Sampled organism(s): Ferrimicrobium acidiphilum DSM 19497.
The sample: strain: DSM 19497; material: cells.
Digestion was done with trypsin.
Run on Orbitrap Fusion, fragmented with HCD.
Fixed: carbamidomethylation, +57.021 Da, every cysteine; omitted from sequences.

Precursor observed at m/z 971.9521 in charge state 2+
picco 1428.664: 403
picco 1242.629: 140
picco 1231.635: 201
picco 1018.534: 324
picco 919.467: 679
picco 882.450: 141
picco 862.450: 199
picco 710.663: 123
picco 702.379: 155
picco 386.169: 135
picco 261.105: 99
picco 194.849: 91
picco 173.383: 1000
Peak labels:
| m/z | ion |
|---|---|
| 862.450 | y8 |
| 919.467 | y9 |
| 1018.534 | y10 |
| 1428.664 | y13 |
Leading candidate: DASLQSCYVGPFSAIGDR (0.60)
Observed mass: 1941.890 Da